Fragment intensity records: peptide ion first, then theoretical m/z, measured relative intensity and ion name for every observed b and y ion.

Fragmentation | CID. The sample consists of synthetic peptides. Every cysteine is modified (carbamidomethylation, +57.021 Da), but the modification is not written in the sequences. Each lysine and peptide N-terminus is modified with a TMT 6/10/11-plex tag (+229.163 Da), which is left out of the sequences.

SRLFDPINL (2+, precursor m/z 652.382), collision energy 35
m/z 246.145: 4 y_2, m/z 367.232: 2 b_4^2+, m/z 424.745: 100 b_5^2+, m/z 456.282: 19 y_4, m/z 473.303: 4 b_2, m/z 529.813: 9 b_7^2+,
m/z 586.387: 13 b_3, m/z 733.456: 2 b_4, m/z 831.461: 6 y_7, m/z 848.483: 50 b_5, m/z 1058.620: 5 b_7

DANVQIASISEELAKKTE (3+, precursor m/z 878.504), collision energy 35
m/z 345.197: 20 b_1, m/z 416.234: 12 b_2, m/z 482.316: 8 y_4^2+, m/z 517.834: 10 y_5^2+, m/z 530.277: 50 b_3, m/z 574.376: 27 y_6^2+,
m/z 606.366: 32 y_3, m/z 629.346: 42 b_4, m/z 638.897: 23 y_7^2+, m/z 703.419: 12 y_8^2+, m/z 746.935: 33 y_9^2+, m/z 757.404: 100 b_5,
m/z 803.477: 15 y_10^2+, m/z 846.993: 35 y_11^2+, m/z 870.488: 13 b_6, m/z 882.511: 5 y_12^2+, m/z 939.053: 30 y_13^2+, m/z 941.525: 37 b_7,
m/z 963.624: 35 y_4, m/z 1003.083: 37 y_14^2+, m/z 1014.573: 50 b_15^2+, m/z 1028.557: 22 b_8, m/z 1034.661: 42 y_5, m/z 1052.617: 18 y_15^2+,
m/z 1109.638: 20 y_16^2+, m/z 1141.641: 10 b_9, m/z 1145.157: 40 y_17^2+, m/z 1147.745: 23 y_6, m/z 1228.673: 8 b_10, m/z 1276.788: 13 y_7,
m/z 1357.716: 7 b_11, m/z 1405.830: 8 y_8, m/z 1486.759: 12 b_12, m/z 1492.862: 25 y_9, m/z 1599.843: 5 b_13, m/z 1605.946: 5 y_10,
m/z 1670.880: 3 b_14, m/z 1692.978: 5 y_11, m/z 1764.016: 5 y_12, m/z 1877.100: 2 y_13

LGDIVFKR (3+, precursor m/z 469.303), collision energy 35
m/z 175.119: 2 y_1, m/z 340.226: 1 y_3^2+, m/z 389.760: 1 y_4^2+, m/z 446.303: 100 y_5^2+, m/z 515.303: 41 b_3, m/z 532.377: 2 y_2,
m/z 616.394: 8 b_7^2+, m/z 628.387: 5 b_4, m/z 727.455: 2 b_5

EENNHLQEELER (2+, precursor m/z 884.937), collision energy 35
m/z 304.162: 5 y_2, m/z 359.213: 34 b_1, m/z 417.246: 38 y_3, m/z 458.740: 1 y_7^2+, m/z 483.746: 4 b_6^2+, m/z 488.255: 44 b_2,
m/z 546.288: 47 y_4, m/z 547.775: 24 b_7^2+, m/z 584.291: 3 y_9^2+, m/z 602.298: 32 b_3, m/z 612.296: 35 b_8^2+, m/z 641.313: 2 y_10^2+,
m/z 675.331: 30 y_5, m/z 676.818: 51 b_9^2+, m/z 705.834: 6 y_11^2+, m/z 716.341: 56 b_4, m/z 733.360: 26 b_10^2+, m/z 797.881: 23 b_11^2+,
m/z 803.389: 44 y_6, m/z 853.400: 100 b_5, m/z 916.473: 60 y_7, m/z 966.484: 65 b_6, m/z 1053.532: 56 y_8, m/z 1094.543: 35 b_7,
m/z 1167.575: 31 y_9, m/z 1223.585: 45 b_8, m/z 1281.618: 48 y_10, m/z 1352.628: 33 b_9, m/z 1410.661: 30 y_11, m/z 1465.712: 11 b_10,
m/z 1594.755: 55 b_11

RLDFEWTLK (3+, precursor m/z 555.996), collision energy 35
m/z 376.276: 89 y_1, m/z 381.229: 17 b_4^2+, m/z 386.271: 3 b_1, m/z 489.360: 100 y_2, m/z 499.355: 3 b_2, m/z 538.790: 47 b_6^2+,
m/z 589.314: 61 b_7^2+, m/z 590.407: 89 y_3, m/z 614.382: 11 b_3, m/z 645.856: 31 b_8^2+, m/z 761.451: 3 b_4, m/z 776.487: 53 y_4,
m/z 890.493: 19 b_5, m/z 905.529: 8 y_5, m/z 1052.598: 56 y_6, m/z 1076.573: 6 b_6